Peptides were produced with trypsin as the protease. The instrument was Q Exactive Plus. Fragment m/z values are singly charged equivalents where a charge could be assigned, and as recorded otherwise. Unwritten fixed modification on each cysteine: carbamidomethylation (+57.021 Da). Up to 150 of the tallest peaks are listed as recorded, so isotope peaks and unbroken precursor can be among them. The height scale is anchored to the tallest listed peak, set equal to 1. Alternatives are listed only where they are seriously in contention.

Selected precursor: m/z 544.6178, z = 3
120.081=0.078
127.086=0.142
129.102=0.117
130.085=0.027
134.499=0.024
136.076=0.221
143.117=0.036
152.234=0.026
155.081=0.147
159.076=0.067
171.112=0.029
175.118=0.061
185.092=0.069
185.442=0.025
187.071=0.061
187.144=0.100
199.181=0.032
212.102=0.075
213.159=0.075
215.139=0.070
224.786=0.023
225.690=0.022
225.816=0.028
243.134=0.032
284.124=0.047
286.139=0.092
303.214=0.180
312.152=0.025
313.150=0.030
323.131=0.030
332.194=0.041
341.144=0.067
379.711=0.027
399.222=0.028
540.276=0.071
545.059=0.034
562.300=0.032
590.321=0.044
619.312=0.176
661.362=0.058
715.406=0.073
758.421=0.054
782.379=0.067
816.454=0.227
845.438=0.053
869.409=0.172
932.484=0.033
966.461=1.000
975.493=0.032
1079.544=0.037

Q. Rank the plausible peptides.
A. {"GPGEVLLPSYGSGDKR": "99%"}

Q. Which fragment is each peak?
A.
966.461: y9
136.076: imm(Y)
303.214: y2
619.312: y6
869.409: y8
155.081: b2
127.086: a2
286.139: GEV internal
212.102: b3
213.159: VL internal
540.276: y10++
185.092: PS internal
782.379: y7
341.144: b4
159.076: GE-CO internal
175.118: y1
187.071: GE internal
284.124: PGE internal
1079.544: y10
323.131: b4-H2O
313.150: a4
399.222: GEVL internal

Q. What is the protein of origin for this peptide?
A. beta-N-acetylhexosaminidase (BKM63_23295, A0A1J7CJG8), residues 213 to 228; it is shared, with other genes numbering 1.

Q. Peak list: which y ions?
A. y1, y2, y6, y7, y8, y9 and y10.

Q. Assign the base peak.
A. The signal at m/z 966.461 is annotated y9: the last 9 residues (PSYGSGDKR), charge 1+.